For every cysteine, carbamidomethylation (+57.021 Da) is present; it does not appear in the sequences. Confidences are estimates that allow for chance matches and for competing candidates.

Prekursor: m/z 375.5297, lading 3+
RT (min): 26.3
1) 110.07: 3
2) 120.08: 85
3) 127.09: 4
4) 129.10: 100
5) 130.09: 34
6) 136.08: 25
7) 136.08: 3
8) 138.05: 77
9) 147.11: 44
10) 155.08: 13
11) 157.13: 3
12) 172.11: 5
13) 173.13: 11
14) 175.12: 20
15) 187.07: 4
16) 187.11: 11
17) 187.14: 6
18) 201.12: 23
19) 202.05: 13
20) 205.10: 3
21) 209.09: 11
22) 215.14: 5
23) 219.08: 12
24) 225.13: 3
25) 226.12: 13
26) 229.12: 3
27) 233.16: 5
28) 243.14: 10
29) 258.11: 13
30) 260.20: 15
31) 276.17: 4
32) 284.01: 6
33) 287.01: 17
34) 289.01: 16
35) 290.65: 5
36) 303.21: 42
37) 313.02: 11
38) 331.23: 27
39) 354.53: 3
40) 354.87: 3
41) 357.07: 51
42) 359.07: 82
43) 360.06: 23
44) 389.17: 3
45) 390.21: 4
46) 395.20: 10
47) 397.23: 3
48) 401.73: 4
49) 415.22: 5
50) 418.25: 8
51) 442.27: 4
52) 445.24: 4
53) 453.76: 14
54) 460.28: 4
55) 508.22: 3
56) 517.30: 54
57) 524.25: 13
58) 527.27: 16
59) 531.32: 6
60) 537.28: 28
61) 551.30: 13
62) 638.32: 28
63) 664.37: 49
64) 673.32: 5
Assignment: AM(+15.99)NKFGEALK - 0.99
Modifications: oxidation on M2
Chemical formula: C49H81N13O15S
Error: -2.1 ppm
Explained intensity: 43%
Cleavages seen: 8 of 9
Protein match: N-alpha-acetyltransferase 15, NatA auxiliary subunit (NAA15, Q9BXJ9)
Protein positions: 497-506
Observed mass: 1123.567 Da
Order not fixed by the main ion series: N3-K4
Peak assignments:
imm. F: 120.08
y1-H2O: 129.10
y1-NH3: 130.09
y1: 147.11
b2-CH4SO: 155.08
b2: 219.08
int GEA: 258.11
y2: 260.20
y3: 331.23
int NKF: 390.21
y4-H2O: 442.27
y8-NH3++: 445.24
y8++: 453.76
y4: 460.28
y5: 517.30
y9++: 527.27
y6: 664.37

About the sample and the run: The sample material stems from Homo sapiens. Protease used: trypsin. Fragment ions were generated by HCD.